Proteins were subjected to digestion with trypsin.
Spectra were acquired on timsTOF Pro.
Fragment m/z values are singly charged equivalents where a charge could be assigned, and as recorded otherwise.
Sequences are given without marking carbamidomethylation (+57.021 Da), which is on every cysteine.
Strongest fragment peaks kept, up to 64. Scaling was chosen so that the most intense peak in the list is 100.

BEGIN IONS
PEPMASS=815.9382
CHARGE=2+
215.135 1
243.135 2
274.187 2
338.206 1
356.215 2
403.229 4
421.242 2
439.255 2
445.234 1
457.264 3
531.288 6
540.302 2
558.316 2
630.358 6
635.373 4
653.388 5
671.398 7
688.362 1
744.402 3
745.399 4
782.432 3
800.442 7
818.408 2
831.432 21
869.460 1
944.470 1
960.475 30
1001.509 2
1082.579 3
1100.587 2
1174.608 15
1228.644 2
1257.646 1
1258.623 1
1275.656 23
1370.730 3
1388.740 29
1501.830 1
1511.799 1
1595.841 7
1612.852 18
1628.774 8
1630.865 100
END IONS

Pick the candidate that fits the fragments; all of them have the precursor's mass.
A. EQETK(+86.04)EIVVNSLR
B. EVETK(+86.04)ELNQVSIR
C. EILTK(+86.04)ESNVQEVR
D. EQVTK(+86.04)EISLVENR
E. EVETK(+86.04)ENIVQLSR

(C)

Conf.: 0.90
Matched peaks: 1630.87 parent | 960.48 y8 | 1388.74 y11 | 1275.66 y10 | 831.43 y7 | 1174.61 y9 | 800.44 b6 | 671.40 b5 | 630.36 y5 | 531.29 y4 | 653.39 b5-H2O | 403.23 y3 | 1370.73 y11-H2O | 744.40 y6 | 1082.58 b9-H2O | 782.43 b6-H2O | 457.26 b4 | 558.32 internal-LTK(+86.04)E | 243.14 b2 | 356.22 b3 | 1228.64 b10 | 1100.59 b9 | 439.26 b4-H2O | 1001.51 b8 | 274.19 y2 | 1258.62 y10-NH3 | 1501.83 y12 | 338.21 b3-H2O | 869.46 b7-H2O | 1257.65 y10-H2O